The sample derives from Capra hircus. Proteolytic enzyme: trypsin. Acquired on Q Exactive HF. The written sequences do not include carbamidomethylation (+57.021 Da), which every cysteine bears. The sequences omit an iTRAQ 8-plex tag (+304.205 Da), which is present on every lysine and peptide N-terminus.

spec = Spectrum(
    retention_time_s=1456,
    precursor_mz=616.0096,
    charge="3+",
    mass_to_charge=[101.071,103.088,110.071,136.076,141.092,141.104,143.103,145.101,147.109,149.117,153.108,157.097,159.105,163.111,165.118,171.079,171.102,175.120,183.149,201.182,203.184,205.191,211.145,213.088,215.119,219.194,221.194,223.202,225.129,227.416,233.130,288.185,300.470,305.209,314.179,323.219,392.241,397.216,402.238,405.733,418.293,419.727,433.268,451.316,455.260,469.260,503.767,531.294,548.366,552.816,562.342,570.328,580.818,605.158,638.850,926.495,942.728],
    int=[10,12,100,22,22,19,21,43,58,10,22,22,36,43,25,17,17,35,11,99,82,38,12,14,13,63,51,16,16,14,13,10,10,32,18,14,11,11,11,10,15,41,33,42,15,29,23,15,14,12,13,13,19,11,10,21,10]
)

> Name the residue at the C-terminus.
The residue is lysine (K).

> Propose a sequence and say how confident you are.
QHGPNVCAVQK, 0.95

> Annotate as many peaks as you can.
451.316 y1
455.260 y5 2+
638.850 y9 2+
433.268 b1
570.328 b2
314.179 b3 2+
419.727 b5 2+
469.260 b6 2+
562.342 y2-NH3
101.071 imm. Q
110.071 imm. H

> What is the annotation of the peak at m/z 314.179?
m/z 314.179: b3 2+, the first 3 residues (QHG), charge 2+.